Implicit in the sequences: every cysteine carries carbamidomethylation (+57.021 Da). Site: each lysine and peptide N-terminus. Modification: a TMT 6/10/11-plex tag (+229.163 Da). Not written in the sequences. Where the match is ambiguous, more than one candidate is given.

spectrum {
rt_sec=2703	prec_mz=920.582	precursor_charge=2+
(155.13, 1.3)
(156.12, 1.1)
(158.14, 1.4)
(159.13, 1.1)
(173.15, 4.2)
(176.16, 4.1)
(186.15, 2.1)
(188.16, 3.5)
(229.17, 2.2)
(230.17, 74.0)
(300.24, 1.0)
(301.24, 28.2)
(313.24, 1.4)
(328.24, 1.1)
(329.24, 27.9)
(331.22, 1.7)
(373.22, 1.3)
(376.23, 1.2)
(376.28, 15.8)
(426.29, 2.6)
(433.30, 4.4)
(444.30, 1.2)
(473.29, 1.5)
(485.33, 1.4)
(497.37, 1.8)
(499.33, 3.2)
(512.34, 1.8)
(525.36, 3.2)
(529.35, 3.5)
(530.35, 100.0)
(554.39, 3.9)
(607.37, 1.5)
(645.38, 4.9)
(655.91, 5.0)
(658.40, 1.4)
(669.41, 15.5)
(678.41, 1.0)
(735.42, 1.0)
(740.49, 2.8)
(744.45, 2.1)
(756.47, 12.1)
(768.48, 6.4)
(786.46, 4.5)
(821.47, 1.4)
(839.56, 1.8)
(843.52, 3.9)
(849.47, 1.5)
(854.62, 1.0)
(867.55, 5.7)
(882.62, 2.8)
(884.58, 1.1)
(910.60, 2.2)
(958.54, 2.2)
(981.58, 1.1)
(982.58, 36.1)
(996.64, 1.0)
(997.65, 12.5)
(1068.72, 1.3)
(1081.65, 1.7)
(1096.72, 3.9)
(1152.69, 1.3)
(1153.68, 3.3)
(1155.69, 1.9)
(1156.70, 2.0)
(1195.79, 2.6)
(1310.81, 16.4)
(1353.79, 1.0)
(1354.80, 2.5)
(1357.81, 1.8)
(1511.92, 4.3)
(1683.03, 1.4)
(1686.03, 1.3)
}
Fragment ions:
m/z 376.28: y1+ +K
m/z 433.30: y2+ +G
m/z 530.35: y3+ +P
m/z 645.38: y4+ +D
m/z 744.45: y5+ +V
m/z 843.52: y6+ +V
m/z 958.54: y7+ +D
m/z 658.40: y8++ +K
m/z 1511.92: y10+ +PV
m/z 756.47: y10++
m/z 329.24: b1+ +V
m/z 426.29: b2+ +P
m/z 525.36: b3+ +V
m/z 882.62: b4+ +K
m/z 997.65: b5+ +D
m/z 499.33: b5++
m/z 1096.72: b6+ +V
m/z 1195.79: b7+ +V
m/z 1310.81: b8+ +D
m/z 655.91: b8++
m/z 512.34: y3-H2O+
m/z 301.24: a1+
m/z 497.37: a3+
m/z 854.62: a4+
m/z 1068.72: a6+
m/z 473.29: KD internal
m/z 554.39: PVK internal
m/z 669.41: PVKD internal
m/z 768.48: PVKDV internal
m/z 867.55: PVKDVV internal
m/z 230.17: whole tag
Call: VPVKDVVDPGK (confident, 99%)
Monoisotopic mass: 1839.1438 Da
Explained intensity: 77%
Source protein: Filamin-C (Flnc, Q8VHX6)
Taxon: Mus musculus
Observed mass: 1839.149 Da

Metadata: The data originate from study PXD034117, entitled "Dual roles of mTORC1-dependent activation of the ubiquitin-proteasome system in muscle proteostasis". Taxonomy: Mus musculus. Experimental condition: material: skeletal muscle. Digest: trypsin. The measurements were made on Q Exactive HF.